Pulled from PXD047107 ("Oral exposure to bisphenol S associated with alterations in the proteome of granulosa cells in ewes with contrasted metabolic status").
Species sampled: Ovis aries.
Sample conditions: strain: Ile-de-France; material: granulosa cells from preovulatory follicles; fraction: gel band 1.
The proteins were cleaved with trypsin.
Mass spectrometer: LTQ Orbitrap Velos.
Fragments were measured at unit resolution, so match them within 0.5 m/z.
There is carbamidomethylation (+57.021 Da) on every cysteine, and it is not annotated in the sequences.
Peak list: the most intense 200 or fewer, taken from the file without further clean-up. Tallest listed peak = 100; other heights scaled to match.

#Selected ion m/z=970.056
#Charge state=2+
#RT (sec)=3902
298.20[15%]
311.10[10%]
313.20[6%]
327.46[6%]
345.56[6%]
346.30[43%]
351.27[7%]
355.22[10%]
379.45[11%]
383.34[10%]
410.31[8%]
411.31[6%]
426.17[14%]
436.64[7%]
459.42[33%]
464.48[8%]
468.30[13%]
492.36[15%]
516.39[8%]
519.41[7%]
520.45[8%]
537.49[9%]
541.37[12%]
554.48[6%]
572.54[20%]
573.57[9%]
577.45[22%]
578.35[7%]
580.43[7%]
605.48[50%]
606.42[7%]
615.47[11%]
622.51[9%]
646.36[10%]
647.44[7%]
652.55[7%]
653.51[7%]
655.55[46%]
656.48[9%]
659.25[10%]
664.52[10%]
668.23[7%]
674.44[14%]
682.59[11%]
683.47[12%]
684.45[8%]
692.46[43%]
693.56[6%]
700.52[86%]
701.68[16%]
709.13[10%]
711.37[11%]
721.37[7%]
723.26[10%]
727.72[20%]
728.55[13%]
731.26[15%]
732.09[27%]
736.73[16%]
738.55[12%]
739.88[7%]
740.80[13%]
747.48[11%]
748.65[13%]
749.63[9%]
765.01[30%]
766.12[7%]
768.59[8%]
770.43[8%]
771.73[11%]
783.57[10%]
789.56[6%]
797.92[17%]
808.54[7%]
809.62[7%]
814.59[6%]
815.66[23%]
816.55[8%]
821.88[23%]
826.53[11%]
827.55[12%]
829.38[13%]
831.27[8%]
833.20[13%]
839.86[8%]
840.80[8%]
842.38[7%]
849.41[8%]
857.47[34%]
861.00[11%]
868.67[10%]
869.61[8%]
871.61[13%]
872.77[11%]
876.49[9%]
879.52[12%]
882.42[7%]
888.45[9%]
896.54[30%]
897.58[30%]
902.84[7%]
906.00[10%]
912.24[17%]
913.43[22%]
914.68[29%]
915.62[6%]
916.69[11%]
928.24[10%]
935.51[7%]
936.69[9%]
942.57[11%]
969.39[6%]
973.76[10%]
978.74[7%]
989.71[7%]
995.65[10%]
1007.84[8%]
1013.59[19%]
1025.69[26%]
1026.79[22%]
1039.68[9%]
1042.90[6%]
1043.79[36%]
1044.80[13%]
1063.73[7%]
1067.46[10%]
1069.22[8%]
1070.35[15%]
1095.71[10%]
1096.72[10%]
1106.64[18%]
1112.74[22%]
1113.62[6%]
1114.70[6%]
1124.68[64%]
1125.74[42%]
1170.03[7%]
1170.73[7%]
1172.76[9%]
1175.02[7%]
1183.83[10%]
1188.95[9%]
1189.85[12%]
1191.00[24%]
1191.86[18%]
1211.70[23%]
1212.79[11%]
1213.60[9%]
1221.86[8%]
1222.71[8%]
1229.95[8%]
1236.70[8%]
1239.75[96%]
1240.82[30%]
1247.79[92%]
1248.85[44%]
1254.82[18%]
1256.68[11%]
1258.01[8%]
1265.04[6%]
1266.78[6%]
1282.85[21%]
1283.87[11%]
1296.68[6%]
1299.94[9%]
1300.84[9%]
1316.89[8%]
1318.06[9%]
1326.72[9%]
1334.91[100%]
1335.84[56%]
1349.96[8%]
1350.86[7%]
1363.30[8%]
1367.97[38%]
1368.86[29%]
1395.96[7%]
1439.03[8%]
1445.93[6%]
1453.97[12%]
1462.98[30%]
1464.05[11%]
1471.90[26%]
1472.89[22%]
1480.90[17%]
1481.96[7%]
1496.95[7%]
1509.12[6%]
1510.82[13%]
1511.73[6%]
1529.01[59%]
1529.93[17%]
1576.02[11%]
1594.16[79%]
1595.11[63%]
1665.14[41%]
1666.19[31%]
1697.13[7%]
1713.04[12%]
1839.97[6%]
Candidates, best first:
#1 IIALGHSGFEVDKLIAQK - secure
Modified residues: none
Calculated monoisotopic mass: 1938.0938 Da
Intensity explained: 52%
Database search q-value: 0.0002
From protein: 5'-nucleotidase ecto (NT5E, A0AC11AXC4)
Residues: 215-232
Protein's organism: Ovis aries
Residues whose order the peaks leave open: G8-F9, Q17-K18
Fragment matches: 298.20 [b3]; 346.30 [y3]; 383.34 [a4]; 459.42 [y4]; 468.30 [b5]; 554.48 [y5-H2O]; 572.54 [y5]; 573.57 [y5 iso1]; 577.45 [a6]; 605.48 [b6]; 606.42 [b6 iso1]; 664.52 [a7]; 674.44 [b7-H2O]; 682.59 [y6-H2O]; 692.46 [b7]; 693.56 [b7 iso1]; 700.52 [y6]; 701.68 [y6 iso1]; 736.73 [y13++]; 765.01 [y14++]; 815.66 [y7]; 816.55 [y7 iso1]; 896.54 [b9]; 914.68 [y8]; 915.62 [y8 iso1]; 1025.69 [b10]; 1043.79 [y9]; 1044.80 [y9 iso1]; 1106.64 [b11-H2O]; 1124.68 [b11]; 1125.74 [b11 iso1]; 1239.75 [b12]; 1240.82 [b12 iso1]; 1247.79 [y11]; 1248.85 [y11 iso1]; 1334.91 [y12]; 1335.84 [y12 iso1]; 1367.97 [b13]; 1368.86 [b13 iso1]; 1462.98 [b14-H2O]; 1464.05 [b14-H2O iso1]; 1471.90 [y13]; 1472.89 [y13 iso1]; 1480.90 [b14]; 1481.96 [b14 iso1]; 1529.01 [y14]; 1529.93 [y14 iso1]; 1576.02 [b15-H2O]; 1594.16 [b15]; 1595.11 [b15 iso1]; 1665.14 [b16]; 1666.19 [b16 iso1]; 1713.04 [y16]